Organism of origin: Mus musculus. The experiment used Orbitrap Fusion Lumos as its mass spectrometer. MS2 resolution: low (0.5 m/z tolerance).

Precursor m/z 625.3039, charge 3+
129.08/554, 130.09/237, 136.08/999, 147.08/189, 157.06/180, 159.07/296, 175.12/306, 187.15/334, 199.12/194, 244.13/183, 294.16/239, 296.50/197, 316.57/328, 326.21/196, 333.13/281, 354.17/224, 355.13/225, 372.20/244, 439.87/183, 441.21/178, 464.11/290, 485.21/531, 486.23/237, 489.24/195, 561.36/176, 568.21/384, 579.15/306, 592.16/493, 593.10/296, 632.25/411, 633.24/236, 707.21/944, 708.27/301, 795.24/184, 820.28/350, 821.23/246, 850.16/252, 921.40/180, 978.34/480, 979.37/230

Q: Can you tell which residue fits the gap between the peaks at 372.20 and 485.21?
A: They sit 113.01 apart, and that matches leucine or isoleucine (L/I) (residue mass 113.08).

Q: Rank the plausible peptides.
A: KGADIM[Oxidation]YTGTLDCWRK, 0.99

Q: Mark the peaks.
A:
129.08: b3(2+) or y1-H2O
136.08: imm Y
147.08: y1
159.07: imm W
296.50: y4(2+)
316.57: b6(2+)
354.17: y5(2+) or b4-H2O
372.20: b4
464.11: y11(3+)
485.21: b5
486.23: b5 isotope
489.24: y3
592.16: y4
632.25: b6
707.21: y5
708.27: y5 isotope
795.24: b7
820.28: y6
921.40: y7
978.34: y8
979.37: y8 isotope

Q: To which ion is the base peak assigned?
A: At m/z 136.08 the ion is imm Y, which denotes the immonium ion of tyrosine.